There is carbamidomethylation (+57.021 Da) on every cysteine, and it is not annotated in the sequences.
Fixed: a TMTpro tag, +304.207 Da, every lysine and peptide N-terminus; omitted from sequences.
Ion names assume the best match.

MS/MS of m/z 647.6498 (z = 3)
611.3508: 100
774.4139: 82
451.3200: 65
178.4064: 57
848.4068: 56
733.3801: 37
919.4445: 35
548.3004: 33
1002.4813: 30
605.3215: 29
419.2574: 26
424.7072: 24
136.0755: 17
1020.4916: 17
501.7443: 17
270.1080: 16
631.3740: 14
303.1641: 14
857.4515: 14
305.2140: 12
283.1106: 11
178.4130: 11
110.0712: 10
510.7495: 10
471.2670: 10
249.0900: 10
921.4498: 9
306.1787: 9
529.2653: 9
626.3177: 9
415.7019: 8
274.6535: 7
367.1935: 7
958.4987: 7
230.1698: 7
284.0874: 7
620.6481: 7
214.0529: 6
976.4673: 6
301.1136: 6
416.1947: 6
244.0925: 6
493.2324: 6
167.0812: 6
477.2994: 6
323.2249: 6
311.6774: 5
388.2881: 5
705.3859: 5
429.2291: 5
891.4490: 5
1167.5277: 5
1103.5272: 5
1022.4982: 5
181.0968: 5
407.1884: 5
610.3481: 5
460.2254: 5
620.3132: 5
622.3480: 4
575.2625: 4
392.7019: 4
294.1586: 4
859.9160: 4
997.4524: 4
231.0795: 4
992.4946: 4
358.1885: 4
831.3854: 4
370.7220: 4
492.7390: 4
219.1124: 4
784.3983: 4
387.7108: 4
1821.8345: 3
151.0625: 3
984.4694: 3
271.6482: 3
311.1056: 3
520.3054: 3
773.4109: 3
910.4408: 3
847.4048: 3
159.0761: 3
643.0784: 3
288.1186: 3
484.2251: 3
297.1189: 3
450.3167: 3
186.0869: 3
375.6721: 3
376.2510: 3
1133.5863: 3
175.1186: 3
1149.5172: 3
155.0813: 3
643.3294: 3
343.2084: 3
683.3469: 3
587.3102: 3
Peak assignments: 451.3200 [y1] | 611.3508 [y2] | 306.1787 [y2++] | 774.4139 [y3] | 387.7108 [y3++] | 921.4498 [y4] | 1022.4982 [y5] | 419.2574 [b1] | 548.3004 [b2] | 605.3215 [b3] | 733.3801 [b4] | 848.4068 [b5] | 919.4445 [b6] | 1020.4916 [b7] | 1167.5277 [b8] | 857.4515 [y4-CH4SO] | 958.4987 [y5-CH4SO] | 587.3102 [b3-H2O] | 831.3854 [b5-NH3] | 1002.4813 [b7-H2O] | 1103.5272 [b8-CH4SO] | 1149.5172 [b8-H2O] | 520.3054 [a2] | 705.3859 [a4] | 891.4490 [a6] | 992.4946 [a7] | 626.3177 [p-CH4SO+++] | 186.0869 [internal GQ] | 231.0795 [internal TM[+15.9949]-H2O] | 244.0925 [internal QD] | 249.0900 [internal TM[+15.9949]] | 270.1080 [internal DAT-H2O] | 283.1106 [internal M[+15.9949]Y-CO] | 288.1186 [internal DAT] | 301.1136 [internal GQD] | 311.1056 [internal M[+15.9949]Y] | 136.0755 [imm(Y)] | 305.2140 [whole tag]
ID: NEGQDATM[+15.9949]YCK [firm, 99%]
Modifications: oxidation on M8
Calculated monoisotopic mass: 1939.9265 Da
Matched intensity: 63%
Protein match: Neuroplastin (NPTN, Q9Y639)
Residues: 250-260
Species: Homo sapiens
Observed mass: 1939.928 Da

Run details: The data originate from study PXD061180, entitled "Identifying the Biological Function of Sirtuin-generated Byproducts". In terms of species, the sample is from Homo sapiens. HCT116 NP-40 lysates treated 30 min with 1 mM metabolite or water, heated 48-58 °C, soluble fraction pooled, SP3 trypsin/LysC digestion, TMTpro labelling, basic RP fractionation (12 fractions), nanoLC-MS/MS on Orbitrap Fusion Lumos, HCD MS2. Experimental condition: strain: HCT116; material: cell lysate; extract: soluble fraction after 48-58 °C heat gradient; multiplexed treatments: water control, O-acetyl-ADP-ribose, ADP-ribose, nicotinamide, NAD, AMP (1 mM each). Digestion: trypsin. The spectra come from Orbitrap Fusion Lumos, and fragmentation was by HCD.